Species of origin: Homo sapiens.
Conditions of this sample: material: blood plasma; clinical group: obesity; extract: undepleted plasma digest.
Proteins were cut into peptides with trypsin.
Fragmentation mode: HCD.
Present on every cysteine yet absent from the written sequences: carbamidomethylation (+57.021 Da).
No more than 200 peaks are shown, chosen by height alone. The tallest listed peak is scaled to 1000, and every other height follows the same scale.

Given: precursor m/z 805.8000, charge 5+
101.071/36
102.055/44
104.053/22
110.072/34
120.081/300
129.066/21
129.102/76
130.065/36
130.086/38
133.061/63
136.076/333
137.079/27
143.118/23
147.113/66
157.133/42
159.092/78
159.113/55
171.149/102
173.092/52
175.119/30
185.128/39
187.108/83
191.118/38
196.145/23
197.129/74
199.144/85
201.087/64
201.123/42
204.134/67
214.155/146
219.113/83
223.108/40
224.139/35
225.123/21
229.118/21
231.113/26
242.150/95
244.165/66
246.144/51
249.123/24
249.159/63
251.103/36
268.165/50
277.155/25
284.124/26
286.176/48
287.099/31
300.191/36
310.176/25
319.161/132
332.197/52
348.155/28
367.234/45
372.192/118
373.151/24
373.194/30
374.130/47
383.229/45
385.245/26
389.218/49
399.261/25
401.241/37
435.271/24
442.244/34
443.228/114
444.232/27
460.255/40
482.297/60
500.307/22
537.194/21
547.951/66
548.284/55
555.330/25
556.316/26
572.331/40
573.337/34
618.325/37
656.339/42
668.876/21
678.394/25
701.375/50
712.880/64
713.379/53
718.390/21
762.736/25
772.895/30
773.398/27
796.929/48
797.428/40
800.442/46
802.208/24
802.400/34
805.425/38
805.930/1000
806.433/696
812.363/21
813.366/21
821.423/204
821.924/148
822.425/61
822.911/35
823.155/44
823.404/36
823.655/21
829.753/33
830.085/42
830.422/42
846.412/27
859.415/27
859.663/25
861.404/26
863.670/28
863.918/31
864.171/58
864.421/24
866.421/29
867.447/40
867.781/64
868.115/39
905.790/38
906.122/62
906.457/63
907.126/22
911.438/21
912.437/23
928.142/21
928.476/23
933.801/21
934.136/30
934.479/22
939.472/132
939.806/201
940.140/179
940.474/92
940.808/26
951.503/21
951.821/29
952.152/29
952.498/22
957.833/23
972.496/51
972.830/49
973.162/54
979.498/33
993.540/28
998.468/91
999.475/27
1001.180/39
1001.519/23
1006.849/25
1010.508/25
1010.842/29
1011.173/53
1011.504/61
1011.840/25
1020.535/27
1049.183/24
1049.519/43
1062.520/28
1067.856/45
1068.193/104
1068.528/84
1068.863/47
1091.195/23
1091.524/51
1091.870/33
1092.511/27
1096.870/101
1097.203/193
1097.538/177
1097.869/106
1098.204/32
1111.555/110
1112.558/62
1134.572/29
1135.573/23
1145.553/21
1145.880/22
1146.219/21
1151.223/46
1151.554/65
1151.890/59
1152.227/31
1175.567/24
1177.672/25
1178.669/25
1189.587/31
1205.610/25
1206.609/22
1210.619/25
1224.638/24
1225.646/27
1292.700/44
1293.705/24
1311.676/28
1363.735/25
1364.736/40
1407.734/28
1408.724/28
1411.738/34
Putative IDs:
  QLFALYSGN[+0.9840]DVTDISDDRFPKPPEIANGYVEHLFR	75%
  QLFALYSGNDVTDISDDRFPKPPEIANGYVEHLFR with an M+1 precursor	25%
Protein match: Haptoglobin-related protein (HPR, P00739); Protein positions: 16-50; Organism: Homo sapiens
Annotated peaks (first sequence):
ion	m/z
immonium Y	136.076
immonium F	120.081
y14^2	821.423
y24^3+i	939.806
y24^3+2i	940.140
y14^2+i	821.924
a2	214.155
y24^3	939.472
b3-NH3	372.192
b4-NH3	443.228
y28^3	1068.193
b2	242.150
y24^3+3i	940.474
y28^3+i	1068.528
int FA	219.113
y14^3	547.951
y22^3+i	867.781
y23^3+2i	906.457
int LY-CO	249.159
y23^3+i	906.122
y14^2+2i	822.425
y14^3+i	548.284
y25^3+2i	973.162
int LFA	332.197
y25^3	972.496
y5	701.375
b3	389.218
y25^3+i	972.830
y28^3+2i	1068.863
y6	800.442
immonium E	102.055
y27^3+i	1049.519
int AL-CO	157.133
y21^3+i	830.085
y21^3+2i	830.422
int VT	201.123
y4	572.331
y22^3	867.447
int YS-CO	223.108
b4	460.255
y22^3+2i	868.115
int AL	185.128
int FA-CO	191.118
y23^3	905.790
int YS	251.103
a1	101.071
b2-H2O	224.139
b4-H2O	442.244
p-NH3^5	802.400
immonium H	110.072
y21^3	829.753
y1	175.119
b3-NH3+i	373.194
y13^2	772.895
y9	1134.572
immonium Y+i	137.079
y13^2+i	773.398
y8	1020.535
b4-NH3+i	444.232
b5-NH3	556.316
b5-H2O	555.330
int LY	277.155
y10	1205.610
y27^3	1049.183
y3	435.271
y9+i	1135.573
y10+i	1206.609
b6-H2O	718.390
int DI	229.118
b2-NH3	225.123